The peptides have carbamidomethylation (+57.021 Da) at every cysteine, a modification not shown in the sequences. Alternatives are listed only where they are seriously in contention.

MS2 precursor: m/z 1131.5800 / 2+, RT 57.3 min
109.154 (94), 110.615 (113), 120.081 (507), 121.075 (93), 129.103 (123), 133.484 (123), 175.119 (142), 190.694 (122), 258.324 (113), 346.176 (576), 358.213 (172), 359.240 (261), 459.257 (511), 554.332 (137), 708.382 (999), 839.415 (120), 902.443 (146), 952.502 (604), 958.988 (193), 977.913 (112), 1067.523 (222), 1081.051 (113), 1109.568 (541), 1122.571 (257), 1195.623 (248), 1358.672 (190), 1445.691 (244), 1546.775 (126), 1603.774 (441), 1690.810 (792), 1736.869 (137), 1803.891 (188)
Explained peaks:
175.12  y1
359.24  y3
708.38  y6
839.42  y7
952.50  y8
1358.67  y11
1445.69  y12
1546.78  y13
1603.77  y14
1690.81  y15
1803.89  y16
902.44  y16++
958.99  y17++
1081.05  y19++
346.18  b3
459.26  b4
1067.52  b10
1195.62  b11
554.33  b5-H2O
1122.57  precursor-H2O++
358.21  internal PFL
120.08  F immonium
Peptide: TPFLLSGTSYKDLMPHDLAR
Probability: 0.99
PTMs: none
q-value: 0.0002
Species: Homo sapiens
Stretches of unproven order: P2-F3, P15-D17, L18-A19

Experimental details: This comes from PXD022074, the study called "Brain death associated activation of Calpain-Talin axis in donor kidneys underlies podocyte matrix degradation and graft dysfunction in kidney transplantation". The analysed material came from Homo sapiens. Sample conditions: run type: fraction series; material: kidney cortex biopsy, pooled; fraction: gel slice 14. Proteins were cut into peptides with trypsin. Run on Q Exactive HF.